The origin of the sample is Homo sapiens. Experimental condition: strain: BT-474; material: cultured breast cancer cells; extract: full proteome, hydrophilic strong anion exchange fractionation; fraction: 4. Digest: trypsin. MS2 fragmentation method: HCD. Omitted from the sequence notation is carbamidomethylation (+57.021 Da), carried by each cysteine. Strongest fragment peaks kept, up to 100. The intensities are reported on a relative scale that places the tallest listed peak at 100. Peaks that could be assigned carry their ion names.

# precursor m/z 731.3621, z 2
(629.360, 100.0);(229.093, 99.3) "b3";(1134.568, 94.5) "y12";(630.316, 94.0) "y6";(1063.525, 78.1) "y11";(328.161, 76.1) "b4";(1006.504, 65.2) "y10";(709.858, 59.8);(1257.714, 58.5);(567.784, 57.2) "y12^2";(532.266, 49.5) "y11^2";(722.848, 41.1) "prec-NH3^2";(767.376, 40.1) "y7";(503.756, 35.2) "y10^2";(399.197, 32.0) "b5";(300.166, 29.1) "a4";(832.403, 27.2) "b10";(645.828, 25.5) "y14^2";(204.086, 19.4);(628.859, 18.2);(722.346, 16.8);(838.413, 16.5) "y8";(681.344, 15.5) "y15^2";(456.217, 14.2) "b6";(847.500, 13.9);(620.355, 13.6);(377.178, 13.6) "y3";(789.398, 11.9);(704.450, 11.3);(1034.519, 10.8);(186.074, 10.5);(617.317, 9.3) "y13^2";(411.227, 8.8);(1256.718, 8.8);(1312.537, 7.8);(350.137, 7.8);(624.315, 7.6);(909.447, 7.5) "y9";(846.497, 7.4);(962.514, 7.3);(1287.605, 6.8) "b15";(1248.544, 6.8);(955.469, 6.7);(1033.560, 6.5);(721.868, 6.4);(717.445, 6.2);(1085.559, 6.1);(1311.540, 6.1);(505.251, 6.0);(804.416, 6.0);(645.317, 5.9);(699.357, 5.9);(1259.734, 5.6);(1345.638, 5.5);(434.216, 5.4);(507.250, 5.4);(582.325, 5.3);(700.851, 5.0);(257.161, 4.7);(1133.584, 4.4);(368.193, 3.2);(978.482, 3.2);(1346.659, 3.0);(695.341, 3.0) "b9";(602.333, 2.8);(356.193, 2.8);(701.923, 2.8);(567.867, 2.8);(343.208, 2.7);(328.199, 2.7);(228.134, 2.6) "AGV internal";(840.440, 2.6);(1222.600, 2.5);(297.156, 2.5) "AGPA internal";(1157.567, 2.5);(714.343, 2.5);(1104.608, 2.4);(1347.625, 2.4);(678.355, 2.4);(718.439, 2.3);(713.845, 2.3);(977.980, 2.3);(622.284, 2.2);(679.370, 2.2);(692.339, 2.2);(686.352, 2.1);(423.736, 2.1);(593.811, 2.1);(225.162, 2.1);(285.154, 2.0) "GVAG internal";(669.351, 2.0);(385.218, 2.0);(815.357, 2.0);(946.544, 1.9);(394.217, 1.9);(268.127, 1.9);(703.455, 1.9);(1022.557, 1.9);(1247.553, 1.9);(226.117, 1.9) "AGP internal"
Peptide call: [+43.0058]-GAGVAGPAAHPGVSDR, probability 0.99
Mods: carbamylation on the N-terminus | Formula: C60H96N22O21 | Monoisotopic mass: 1460.7120 Da | Error: -1.6 ppm | Backbone bonds with an ion: 12 of 15 | Protein's organism: Homo sapiens